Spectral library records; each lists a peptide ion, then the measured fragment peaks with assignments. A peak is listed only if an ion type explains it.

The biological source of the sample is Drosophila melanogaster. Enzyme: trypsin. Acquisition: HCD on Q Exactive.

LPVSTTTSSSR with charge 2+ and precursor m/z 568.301
169.134	71	int. PV-CO
175.119	20	y1
183.149	33	a2
197.128	38	int. PV
211.144	27	b2
537.264	21	y5
739.363	25	y7
826.389	100	y8
925.452	38	y9
1022.522	20	y10
Est. probability: 99%

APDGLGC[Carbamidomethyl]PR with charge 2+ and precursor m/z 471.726
112.087	7	immonium R-NH3
133.043	8	immonium C(cam)
141.102	39	a2
143.118	13	int. GL-CO
158.093	11	y1-NH3
169.097	12	b2
171.113	12	int. GL
175.119	36	y1
185.091	23	int. PD-CO
213.087	35	int. PD
255.145	45	y2-NH3
266.113	6	b3-H2O
270.109	28	int. PDG
272.172	14	y2
341.144	7	b4
436.206	6	y8 2+
489.224	62	y4
602.310	9	y5
659.329	100	y6
774.357	97	y7
871.403	6	y8
Est. probability: 99%

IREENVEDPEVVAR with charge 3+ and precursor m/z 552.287
102.055	29	immonium E
112.088	9	immonium R-NH3
158.094	10	y1-NH3
175.120	49	y1
246.157	13	y2
253.167	15	b2-NH3
326.173	19	int. PEV
335.699	18	y6 2+
345.225	22	y3
382.209	8	b3-NH3
444.295	51	y4
500.288	9	a4
528.283	22	b4
555.329	10	y5-H2O
573.339	34	y5
614.329	11	a5
642.323	86	b5
670.392	100	y6
713.399	38	a6
741.389	19	b6
785.415	11	y7
842.442	12	a7
870.426	10	b7
985.458	23	b8
Est. probability: 99%

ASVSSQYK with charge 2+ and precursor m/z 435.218
101.071	47	immonium Q
129.102	100	y1-H2O
130.087	45	y1-NH3
131.081	36	a2
136.076	57	immonium Y
141.066	11	b2-H2O
147.113	73	y1
159.076	34	b2
240.134	14	b3-H2O
258.146	11	b3
310.176	48	y2
421.210	17	y3-NH3
525.265	19	y4
612.299	54	y5
711.369	11	y6
Est. probability: 90%

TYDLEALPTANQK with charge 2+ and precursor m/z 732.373
101.071	9	immonium Q
129.102	9	y1-H2O
130.086	4	y1-NH3
136.076	23	immonium Y
147.113	5	y1
171.113	4	int. PT-CO
173.092	3	int. TA
181.097	6	int. PT-H2O
183.077	3	int. EA-H2O
199.107	7	int. PT
201.089	5	int. EA
201.123	19	int. DL-CO
215.139	5	int. LE-CO
229.118	13	int. DL
237.123	100	a2
243.108	7	int. NQ
243.134	8	int. LE
252.135	6	int. PTA-H2O
257.162	5	y2-H2O
258.144	9	y2-NH3
265.118	22	b2
270.144	6	int. PTA
275.171	6	y2
279.098	15	int. YD
358.160	11	int. DLE
362.135	5	b3-H2O
372.188	9	y3-NH3
380.145	48	b3
384.188	14	int. PTAN
389.215	16	y3
392.180	3	int. YDL
429.198	8	int. DLEA
443.224	5	y4-NH3
460.252	14	y4
475.220	3	b4-H2O
512.244	12	int. PTANQ
561.302	7	y5
640.341	7	y6-H2O
641.328	13	y6-NH3
658.352	60	y6
771.437	9	y7
842.474	7	y8
971.517	5	y9
Est. probability: 99%

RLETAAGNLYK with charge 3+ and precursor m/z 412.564
102.056	8	immonium E
112.087	8	immonium R-NH3
129.103	100	y1-H2O
130.087	18	y1-NH3
136.076	22	immonium Y
147.113	26	y1
241.641	5	b4-H2O 2+
242.198	12	a2
243.110	27	int. AGN
253.167	7	b2-NH3
270.193	23	b2
285.158	16	int. GNL
292.166	4	y2-H2O
310.177	38	y2
356.195	7	int. AGNL
371.241	20	a3
382.209	5	b3-NH3
399.236	46	b3
423.262	6	y3
472.290	23	a4
482.273	45	b4-H2O
500.284	40	b4
543.328	29	a5
571.322	23	b5
594.328	15	y5
665.362	10	y6
Est. probability: 99%